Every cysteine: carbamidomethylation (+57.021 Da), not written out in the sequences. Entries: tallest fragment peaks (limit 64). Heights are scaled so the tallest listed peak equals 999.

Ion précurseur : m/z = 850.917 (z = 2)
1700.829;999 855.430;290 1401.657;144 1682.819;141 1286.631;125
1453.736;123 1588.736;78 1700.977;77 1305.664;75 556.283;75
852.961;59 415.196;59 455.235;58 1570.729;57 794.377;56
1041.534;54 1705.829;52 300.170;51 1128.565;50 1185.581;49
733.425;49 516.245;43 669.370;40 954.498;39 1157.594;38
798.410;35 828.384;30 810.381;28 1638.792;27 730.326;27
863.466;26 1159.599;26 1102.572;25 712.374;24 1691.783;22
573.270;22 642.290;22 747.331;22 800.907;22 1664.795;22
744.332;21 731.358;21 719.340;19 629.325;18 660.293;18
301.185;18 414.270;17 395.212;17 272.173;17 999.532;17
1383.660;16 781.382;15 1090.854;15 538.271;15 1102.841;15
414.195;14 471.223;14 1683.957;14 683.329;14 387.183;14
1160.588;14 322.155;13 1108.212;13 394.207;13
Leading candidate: LWDTGSSVGEITGHNK, probability 99%
Modified residues: none
Chemical formula: C73H113N21O26
Monoisotopic mass: 1699.8166 Da
Bonds covered: 12 of 15
Protein match: WD repeat-containing protein 1 (Wdr1, O88342)
Residues: 132-147
Protein's organism: Mus musculus
Termini: one end was not made by the enzyme
Interpreted peaks: 272.17 a2, 300.17 b2, 415.20 b3, 455.24 y4, 516.25 b4, 538.27 y5-H2O, 556.28 y5, 573.27 b5, 642.29 b6-H2O, 660.29 b6, 669.37 y6, 719.34 a7, 747.33 b7, 781.38 y7-NH3, 794.38 y15++, 798.41 y7, 828.38 b8-H2O, 855.43 y8, 954.50 y9, 1041.53 y10, 1128.57 y11, 1185.58 y12, 1286.63 y13, 1383.66 y14-H2O, 1401.66 y14, 1700.83 p

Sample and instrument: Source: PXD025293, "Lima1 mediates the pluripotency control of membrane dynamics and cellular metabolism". organism=Mus musculus. Sample conditions: treatment: proximity-dependent biotinylation of Lima1 interactors; extract: anti-biotin antibody enrichment of biotinylated peptides. For digestion, trypsin was used. Tandem mass spectra were obtained on timsTOF Pro. Processing: isotope clusters collapsed and converted to charge 1; other peaks left as measured.